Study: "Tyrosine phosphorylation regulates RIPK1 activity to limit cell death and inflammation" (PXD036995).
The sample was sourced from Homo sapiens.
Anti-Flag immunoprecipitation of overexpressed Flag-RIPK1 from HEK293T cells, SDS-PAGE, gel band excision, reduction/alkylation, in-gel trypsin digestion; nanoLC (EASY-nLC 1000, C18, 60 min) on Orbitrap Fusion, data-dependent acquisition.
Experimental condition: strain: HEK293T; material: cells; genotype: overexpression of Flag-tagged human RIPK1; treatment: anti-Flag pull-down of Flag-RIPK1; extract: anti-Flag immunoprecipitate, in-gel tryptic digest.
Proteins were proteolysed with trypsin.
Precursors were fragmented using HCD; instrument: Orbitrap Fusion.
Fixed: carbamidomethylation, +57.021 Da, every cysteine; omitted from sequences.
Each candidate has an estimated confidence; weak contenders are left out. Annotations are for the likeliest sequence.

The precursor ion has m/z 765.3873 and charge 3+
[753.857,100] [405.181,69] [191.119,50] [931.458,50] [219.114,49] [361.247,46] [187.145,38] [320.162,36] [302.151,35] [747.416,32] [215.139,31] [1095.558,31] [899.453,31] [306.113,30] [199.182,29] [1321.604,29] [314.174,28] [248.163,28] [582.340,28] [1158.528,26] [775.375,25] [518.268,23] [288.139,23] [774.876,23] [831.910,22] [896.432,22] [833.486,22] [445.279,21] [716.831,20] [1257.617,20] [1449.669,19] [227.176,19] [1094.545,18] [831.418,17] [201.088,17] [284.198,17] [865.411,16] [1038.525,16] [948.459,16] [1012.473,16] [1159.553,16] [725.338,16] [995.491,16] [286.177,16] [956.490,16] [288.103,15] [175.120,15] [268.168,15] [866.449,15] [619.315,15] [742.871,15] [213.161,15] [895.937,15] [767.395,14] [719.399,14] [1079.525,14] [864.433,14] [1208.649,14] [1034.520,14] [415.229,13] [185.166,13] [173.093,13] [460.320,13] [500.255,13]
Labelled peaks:
m/z 445.279: y4+
m/z 582.340: y5+
m/z 719.399: y6+
m/z 995.491: y8+
m/z 1158.528: y9+
m/z 1321.604: y10+
m/z 1449.669: y11+
m/z 725.338: y11++
m/z 774.876: y12++
m/z 831.418: y13++
m/z 895.937: y14++
m/z 931.458: y15++
m/z 1038.525: y17++
m/z 219.114: b2+
m/z 320.162: b3+
m/z 1094.545: y9-CH4SO+
m/z 1257.617: y10-CH4SO+
m/z 716.831: y11-NH3++
m/z 742.871: y12-CH4SO++
m/z 899.453: y15-CH4SO++
m/z 302.151: b3-H2O+
m/z 191.119: a2+
m/z 268.168: internal ATL-H2O
m/z 286.177: internal ATL
m/z 314.174: internal LAE
m/z 775.375: y12++ isotope
m/z 896.432: y14++ isotope
Best match: FATLAELVQYYM[Oxidation]EHHGQLK - almost certain
Formula: C105H156N26O30S; Calculated mass: 2293.1201 Da; Bonds covered: 13 of 18; Species: Homo sapiens; Observed mass: 2293.140 Da